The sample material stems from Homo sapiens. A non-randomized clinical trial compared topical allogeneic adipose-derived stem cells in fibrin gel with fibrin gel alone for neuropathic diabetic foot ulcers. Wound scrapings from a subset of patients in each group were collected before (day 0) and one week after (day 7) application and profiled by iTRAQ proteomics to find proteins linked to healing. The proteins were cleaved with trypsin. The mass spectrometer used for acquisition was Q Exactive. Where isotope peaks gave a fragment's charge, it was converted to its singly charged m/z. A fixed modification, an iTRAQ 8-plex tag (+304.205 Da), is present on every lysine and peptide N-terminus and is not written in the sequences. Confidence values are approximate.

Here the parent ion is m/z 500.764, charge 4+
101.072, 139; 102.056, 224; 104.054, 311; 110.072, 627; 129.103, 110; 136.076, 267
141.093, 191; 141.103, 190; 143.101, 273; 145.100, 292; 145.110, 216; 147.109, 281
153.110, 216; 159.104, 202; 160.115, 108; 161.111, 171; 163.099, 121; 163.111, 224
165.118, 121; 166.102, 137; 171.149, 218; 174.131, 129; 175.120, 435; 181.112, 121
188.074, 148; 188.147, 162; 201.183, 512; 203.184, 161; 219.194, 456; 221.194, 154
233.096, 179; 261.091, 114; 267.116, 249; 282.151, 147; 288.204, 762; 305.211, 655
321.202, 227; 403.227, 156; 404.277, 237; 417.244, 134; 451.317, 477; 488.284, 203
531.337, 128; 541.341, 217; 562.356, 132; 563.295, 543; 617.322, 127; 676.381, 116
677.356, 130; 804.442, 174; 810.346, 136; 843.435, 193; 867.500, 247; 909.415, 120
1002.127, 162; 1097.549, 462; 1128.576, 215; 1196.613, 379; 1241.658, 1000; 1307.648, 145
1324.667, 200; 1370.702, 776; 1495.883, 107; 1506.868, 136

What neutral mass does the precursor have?
By the relation M = (m/z − 1.00728) × 4, M is 1999.027 Da.

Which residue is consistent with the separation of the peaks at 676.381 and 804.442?
For a gap of 128.061, the match is glutamine (Q), with residue mass 128.059.

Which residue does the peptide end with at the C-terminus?
R, arginine.

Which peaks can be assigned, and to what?
m/z 175.12: y1 +R
m/z 288.20: y2 +L
m/z 403.23: y3 +D
m/z 1097.55: y10
m/z 1196.61: y11 +V
m/z 1324.67: y12 +Q
m/z 563.30: b2 +EE
m/z 676.38: b3 +L
m/z 804.44: b4 +Q
m/z 1307.65: y12-NH3
m/z 101.07: immonium Q
m/z 102.06: immonium E
m/z 110.07: immonium H
m/z 305.21: tag ion

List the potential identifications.
EELQVTAGRHGDDLR, probability 99%

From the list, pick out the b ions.
b2, b3 and b4.

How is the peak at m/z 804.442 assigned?
m/z 804.442 is labelled b4, which refers to the first 4 residues (EELQ), charge 1+.